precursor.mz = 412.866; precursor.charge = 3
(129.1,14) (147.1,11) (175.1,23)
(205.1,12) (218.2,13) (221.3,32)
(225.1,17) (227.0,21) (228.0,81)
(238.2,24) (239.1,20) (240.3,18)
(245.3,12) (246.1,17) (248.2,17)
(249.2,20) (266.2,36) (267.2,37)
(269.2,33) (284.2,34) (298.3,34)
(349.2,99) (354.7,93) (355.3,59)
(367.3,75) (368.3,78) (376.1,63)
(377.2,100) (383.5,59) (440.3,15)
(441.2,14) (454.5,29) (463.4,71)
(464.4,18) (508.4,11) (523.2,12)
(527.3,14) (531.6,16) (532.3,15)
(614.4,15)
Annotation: y3 +HKR (440.3) | y4 +S (527.3) | y5 +S (614.4) | y8^2 +SHS (463.4) | a2 (147.1) | a3 (284.2) | y1 or b2 (175.1) | y9^2 or b10^2 (531.6)
Matches:
1. SSHSHSSSHKR, probability 98%
Modified residues: none
Theoretical neutral mass: 1235.5755 Da
Intensity explained: 14%
Bond coverage: 4 of 10
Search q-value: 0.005
Protein's organism: Homo sapiens
Order taken from the database: S1-H3, S4-S6, H9-R11

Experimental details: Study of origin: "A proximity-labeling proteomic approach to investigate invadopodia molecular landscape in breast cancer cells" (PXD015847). Source species: Homo sapiens. Experimental condition: strain: MDA-MB-231; material: cells; extract: avidin pulldown of biotinylated proteins. Digested with trypsin. For these measurements the instrument was LTQ Orbitrap Velos. Fragments were measured at unit resolution, so match them within 0.5 m/z.